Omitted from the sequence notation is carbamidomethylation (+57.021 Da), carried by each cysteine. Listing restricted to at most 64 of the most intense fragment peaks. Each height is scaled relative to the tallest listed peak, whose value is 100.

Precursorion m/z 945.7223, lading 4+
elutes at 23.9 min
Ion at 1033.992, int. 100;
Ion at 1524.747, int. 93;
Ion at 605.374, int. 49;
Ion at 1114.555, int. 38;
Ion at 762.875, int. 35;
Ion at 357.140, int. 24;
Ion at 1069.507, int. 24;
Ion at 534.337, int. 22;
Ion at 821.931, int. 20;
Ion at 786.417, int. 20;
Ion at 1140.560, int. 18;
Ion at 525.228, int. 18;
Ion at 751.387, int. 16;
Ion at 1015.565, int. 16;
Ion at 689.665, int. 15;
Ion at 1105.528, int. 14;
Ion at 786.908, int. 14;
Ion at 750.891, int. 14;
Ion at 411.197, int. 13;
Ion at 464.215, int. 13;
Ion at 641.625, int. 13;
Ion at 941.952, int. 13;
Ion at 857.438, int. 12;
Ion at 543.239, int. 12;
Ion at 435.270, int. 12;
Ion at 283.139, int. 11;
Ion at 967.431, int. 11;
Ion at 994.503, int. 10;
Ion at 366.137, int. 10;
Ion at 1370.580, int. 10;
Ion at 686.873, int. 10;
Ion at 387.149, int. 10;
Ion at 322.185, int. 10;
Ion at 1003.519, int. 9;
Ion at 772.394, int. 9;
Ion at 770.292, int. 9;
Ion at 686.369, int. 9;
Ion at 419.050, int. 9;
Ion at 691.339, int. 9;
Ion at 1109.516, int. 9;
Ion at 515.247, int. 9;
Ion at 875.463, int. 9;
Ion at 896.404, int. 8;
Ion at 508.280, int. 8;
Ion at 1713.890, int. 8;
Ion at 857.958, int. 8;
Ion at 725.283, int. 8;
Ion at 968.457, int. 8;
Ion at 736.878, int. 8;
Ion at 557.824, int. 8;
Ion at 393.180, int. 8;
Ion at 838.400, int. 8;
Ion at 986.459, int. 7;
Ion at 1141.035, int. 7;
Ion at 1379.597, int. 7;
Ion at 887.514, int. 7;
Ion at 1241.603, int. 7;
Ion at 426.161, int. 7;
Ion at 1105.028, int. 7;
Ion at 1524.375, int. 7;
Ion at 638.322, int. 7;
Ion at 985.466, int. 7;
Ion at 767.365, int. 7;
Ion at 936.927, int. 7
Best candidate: LAHLVAPGQQVQEEAAAPSGDSVPGETHQALQVAMDK (firm)
Elemental formula: C161H259N47O56S
Precursor mass error: +0.4 ppm
Bonds covered: 20 of 36
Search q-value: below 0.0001
Order not fixed by the main ion series: L1-H3, P7-Q9, Q12-E13, G20-V23, P24-H28, A30-L31, Q32-V33, M35-K37
Annotated peaks: 1033.992 -> y20^2, 1524.747 -> y14, 605.374 -> b6, 762.875 -> y14^2, 357.140 -> PSGD internal, 1069.507 -> y21^2, 534.337 -> b5, 821.931 -> b16^2, 786.417 -> b15^2, 1140.560 -> y23^2, 751.387 -> b14^2 iso1, 1015.565 -> b10, 689.665 -> y20^3, 1105.528 -> y22^2 iso1, 750.891 -> b14^2, 411.197 -> PGQQ internal, 464.215 -> y4, 941.952 -> y18^2, 857.438 -> b17^2, 543.239 -> PSGDSV internal, 435.270 -> b4, 283.139 -> PGQ internal, 686.873 -> b13^2 iso1, 387.149 -> QEE internal, 322.185 -> b3, 1003.519 -> y9, 686.369 -> b13^2, 691.339 -> y6, 875.463 -> y8, 508.280 -> b10^2, 1713.890 -> b17, 557.824 -> b11^2, 393.180 -> y3, 887.514 -> b9, 1105.028 -> y22^2, 638.322 -> PGQQVQ internal, 985.466 -> y19^2

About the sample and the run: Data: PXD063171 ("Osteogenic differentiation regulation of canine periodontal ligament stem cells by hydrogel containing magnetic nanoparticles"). Organism(s): Canis lupus lupus. Experimental condition: material: periodontal ligament stem cells. Protease: trypsin. Instrument for these spectra: Q Exactive.